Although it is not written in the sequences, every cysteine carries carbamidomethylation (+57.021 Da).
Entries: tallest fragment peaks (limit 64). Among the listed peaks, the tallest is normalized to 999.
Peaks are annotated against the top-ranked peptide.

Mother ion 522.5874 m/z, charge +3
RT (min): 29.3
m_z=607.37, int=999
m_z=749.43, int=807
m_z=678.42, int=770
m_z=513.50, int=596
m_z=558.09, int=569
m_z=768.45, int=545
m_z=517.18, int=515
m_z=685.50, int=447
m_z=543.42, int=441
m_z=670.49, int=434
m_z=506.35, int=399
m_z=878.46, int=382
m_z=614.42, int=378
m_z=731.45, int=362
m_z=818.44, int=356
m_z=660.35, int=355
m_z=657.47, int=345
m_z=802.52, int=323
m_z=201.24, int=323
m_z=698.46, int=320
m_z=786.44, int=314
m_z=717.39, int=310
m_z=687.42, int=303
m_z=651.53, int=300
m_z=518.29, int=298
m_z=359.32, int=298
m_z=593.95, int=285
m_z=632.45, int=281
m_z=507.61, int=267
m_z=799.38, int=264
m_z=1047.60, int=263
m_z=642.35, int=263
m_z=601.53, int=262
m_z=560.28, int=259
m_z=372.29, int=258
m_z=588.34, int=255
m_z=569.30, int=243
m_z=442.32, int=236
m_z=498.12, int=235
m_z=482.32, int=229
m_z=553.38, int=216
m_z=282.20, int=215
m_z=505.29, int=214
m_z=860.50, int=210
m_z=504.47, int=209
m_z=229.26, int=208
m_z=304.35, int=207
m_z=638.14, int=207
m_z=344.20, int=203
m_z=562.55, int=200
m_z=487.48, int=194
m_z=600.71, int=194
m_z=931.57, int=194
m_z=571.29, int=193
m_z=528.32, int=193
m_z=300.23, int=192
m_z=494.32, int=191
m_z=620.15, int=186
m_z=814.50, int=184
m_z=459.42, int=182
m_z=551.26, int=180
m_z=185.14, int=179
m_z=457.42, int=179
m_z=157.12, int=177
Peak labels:
m/z 607.37: y5
m/z 749.43: y7
m/z 678.42: y6
m/z 506.35: y4
m/z 878.46: y8
m/z 201.24: b2
m/z 687.42: b14-H2O^2
m/z 359.32: y3
m/z 799.38: b8-H2O
m/z 569.30: y11^2 or b6-H2O
m/z 282.20: b3-H2O
m/z 304.35: y5^2
m/z 300.23: b3
m/z 157.12: y1-H2O
Call: EAVESATEAATM(ox)IAR
Est. probability: 99%
Calculated monoisotopic mass: 1564.7403 Da
Explained intensity: 28%
Backbone bonds with an ion: 8 of 14
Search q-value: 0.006
Precursor neutral mass: 1564.740 Da
Order taken from the database: E1-A2, E4-T7, I13-R15

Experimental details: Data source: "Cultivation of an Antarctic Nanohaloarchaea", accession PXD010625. Conditions of this sample: run type: fraction series; organism: Candidatus Nanohaloarchaeum antarcticus with Halorubrum lacusprofundi (enrichment co-culture); material: cells (whole cell protein extract); extract: SDS-PAGE gel slice, in-gel trypsin digest; fraction: gel slice 95-175 kDa. Protease for the digest: trypsin. Analysis was carried out on Orbitrap Fusion Lumos. Fragments were measured at unit resolution, so match them within 0.5 m/z.